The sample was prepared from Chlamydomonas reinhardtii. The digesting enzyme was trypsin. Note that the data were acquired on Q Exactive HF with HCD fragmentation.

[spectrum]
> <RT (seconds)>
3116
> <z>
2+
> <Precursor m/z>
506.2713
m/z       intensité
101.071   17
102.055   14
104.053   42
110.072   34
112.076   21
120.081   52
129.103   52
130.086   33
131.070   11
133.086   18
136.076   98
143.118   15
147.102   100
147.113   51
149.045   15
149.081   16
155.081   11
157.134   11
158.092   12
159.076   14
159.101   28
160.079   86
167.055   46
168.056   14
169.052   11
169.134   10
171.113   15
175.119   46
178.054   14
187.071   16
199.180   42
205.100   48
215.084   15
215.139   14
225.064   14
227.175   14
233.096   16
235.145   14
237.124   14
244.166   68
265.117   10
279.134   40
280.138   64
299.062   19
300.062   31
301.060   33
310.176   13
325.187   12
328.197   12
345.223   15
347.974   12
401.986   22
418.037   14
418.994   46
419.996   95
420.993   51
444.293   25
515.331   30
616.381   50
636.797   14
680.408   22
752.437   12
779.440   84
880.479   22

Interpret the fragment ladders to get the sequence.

Since the precursor at m/z 506.2713 has charge 2+, its neutral mass is 1010.528 Da.

y-ion ladder, read starting at the C-terminus, from H2O plus a proton (19.018):
y1 175.119: +156.101 = R
y3 345.223: +170.104 = possibly A + V, or G + L/I
y4 444.293: +99.070 = V
y5 515.331: +71.038 = A
y6 616.381: +101.050 = T
y7 779.440: +163.059 = Y
y8 880.479: +101.039 = T
Gap from the last y ion to MH+: 131.06 = M

So far the sequence reads MTYTAV<gap 170.104>R, with masses in place of the unread parts.

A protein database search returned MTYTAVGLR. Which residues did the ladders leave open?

GL accounts for the 170.104 gap (calc. 170.106).
Calculated mass 1010.522 Da; observed 1010.528 Da.

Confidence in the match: 0.99
Annotated peaks: 104.053 (imm. M); 136.076 (imm. Y); 158.092 (y1-NH3); 175.119 (y1); 205.100 (a2); 215.084 (b2-H2O); 233.096 (b2); 328.197 (y3-NH3); 345.223 (y3); 444.293 (y4); 515.331 (y5); 616.381 (y6); 779.440 (y7); 880.479 (y8)